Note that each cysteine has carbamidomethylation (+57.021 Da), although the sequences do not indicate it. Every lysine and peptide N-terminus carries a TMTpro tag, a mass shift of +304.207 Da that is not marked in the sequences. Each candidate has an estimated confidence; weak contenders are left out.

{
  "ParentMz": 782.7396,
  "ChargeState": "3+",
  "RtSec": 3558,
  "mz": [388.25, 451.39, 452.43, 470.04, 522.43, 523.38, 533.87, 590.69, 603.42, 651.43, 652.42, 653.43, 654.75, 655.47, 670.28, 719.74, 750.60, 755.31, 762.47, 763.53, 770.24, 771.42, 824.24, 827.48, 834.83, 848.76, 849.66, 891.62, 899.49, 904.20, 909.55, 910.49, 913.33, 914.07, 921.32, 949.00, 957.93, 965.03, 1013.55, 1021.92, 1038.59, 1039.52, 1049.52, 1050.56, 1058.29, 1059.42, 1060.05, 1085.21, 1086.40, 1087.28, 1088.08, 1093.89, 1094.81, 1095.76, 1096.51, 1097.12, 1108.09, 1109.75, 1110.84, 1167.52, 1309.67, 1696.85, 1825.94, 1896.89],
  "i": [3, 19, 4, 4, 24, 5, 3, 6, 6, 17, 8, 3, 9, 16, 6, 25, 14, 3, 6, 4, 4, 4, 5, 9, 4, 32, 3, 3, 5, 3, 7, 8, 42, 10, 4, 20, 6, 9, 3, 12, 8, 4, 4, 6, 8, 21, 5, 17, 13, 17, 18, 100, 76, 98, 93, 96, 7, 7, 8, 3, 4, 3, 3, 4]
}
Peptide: NSFREQLEEEEEAK
Est. probability: 99%
Modifications: only the fixed ones
Bonds covered: 9 of 13
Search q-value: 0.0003
Protein: Myosin-9 (MYH9, P35579)
Organism: Homo sapiens
Neutral mass: 2345.197 Da
Order taken from the database: N1-S2, F3-E5
Interpreted peaks:
451.39 y1+
522.43 y2+
651.43 y3+
909.55 y5+
1038.59 y6+
1167.52 y7+
921.32 y12++
470.04 b5++
533.87 b6++
590.69 b7++
654.75 b8++
719.74 b9++
848.76 b11++
913.33 b12++
762.47 y4-H2O+
891.62 y5-H2O+
1049.52 b6-NH3+
904.20 b12-H2O++
452.43 y1+ iso1
523.38 y2+ iso1
652.42 y3+ iso1
1039.52 y6+ iso1

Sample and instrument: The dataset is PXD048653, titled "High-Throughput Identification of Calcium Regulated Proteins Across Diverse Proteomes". Source species: Homo sapiens. Sample details: strain: HEK293T; material: cell lysate, soluble fraction after heating; treatment: thermal gradient 42-62 °C (PISA); fraction: 3. Digestion was done with trypsin. Setup: Orbitrap Eclipse, CID. The fragment scans are low resolution (about ±0.5 m/z).